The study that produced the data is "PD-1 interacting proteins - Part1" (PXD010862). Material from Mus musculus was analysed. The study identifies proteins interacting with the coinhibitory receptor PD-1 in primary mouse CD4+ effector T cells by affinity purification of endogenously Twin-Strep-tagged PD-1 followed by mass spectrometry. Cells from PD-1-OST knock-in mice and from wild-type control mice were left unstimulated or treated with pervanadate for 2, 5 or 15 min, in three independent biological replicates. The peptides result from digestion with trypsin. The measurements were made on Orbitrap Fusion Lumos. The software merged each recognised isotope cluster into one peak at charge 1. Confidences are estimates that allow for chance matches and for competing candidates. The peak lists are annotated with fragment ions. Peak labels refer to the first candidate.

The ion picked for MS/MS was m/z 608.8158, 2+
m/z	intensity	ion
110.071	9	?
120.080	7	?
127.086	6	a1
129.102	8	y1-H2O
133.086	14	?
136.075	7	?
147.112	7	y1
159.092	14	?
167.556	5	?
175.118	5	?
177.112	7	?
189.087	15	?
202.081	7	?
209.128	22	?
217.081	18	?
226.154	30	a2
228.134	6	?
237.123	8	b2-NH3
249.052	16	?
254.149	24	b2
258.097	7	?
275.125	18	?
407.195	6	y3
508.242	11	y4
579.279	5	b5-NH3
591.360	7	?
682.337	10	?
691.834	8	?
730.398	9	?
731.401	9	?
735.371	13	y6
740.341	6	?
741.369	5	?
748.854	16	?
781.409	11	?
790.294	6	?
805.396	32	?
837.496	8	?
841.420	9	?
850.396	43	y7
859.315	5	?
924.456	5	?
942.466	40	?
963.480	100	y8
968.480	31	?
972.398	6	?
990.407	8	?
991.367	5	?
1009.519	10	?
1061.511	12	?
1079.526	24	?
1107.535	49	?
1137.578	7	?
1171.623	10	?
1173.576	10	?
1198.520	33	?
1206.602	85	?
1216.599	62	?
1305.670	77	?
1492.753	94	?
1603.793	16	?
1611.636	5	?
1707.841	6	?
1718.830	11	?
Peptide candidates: {"[Delta:H(2)C(2)]-QVLDNLTMEK": 0.60}